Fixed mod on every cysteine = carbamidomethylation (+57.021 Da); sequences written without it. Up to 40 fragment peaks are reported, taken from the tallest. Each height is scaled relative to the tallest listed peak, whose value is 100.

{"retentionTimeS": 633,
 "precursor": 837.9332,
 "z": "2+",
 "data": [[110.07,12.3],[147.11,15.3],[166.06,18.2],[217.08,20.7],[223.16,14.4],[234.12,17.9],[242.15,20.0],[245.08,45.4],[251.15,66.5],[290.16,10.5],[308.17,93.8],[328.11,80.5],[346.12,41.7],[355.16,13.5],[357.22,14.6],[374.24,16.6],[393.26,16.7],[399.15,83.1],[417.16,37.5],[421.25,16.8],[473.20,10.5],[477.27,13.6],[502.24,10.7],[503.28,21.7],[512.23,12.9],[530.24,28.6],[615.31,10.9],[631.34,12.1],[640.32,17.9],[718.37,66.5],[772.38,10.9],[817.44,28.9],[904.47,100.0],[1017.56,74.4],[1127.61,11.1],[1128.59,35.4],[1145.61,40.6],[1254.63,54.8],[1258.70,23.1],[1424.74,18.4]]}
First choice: DETALQLSVSQEQVK (almost certain, 99%)
Molecular formula: C70H119N19O28; Calculated monoisotopic mass: 1673.8472 Da; Mass error: +2.8 ppm; Explained intensity: 67%; Bond coverage: 12 of 14; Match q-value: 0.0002
Annotation: y8 904.47; b4-H2O 399.15; b3-H2O 328.11; y9 1017.56; y6 718.37; b2 245.08; b3 346.12; y10 1145.61; b4 417.16; y10-NH3 1128.59; y7 817.44; b5 530.24; y11 1258.70; y4 503.28; a2 217.08; int(LQ) 242.15; y3 374.24; y1 147.11; y3-NH3 357.22; b5-H2O 512.23; y5 631.34; y10-H2O 1127.61; int(SQEQ) 473.20

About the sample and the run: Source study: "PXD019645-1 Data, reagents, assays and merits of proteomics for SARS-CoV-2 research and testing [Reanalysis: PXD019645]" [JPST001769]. Proteins were digested with trypsin. The instrument in this experiment was Orbitrap Fusion Lumos.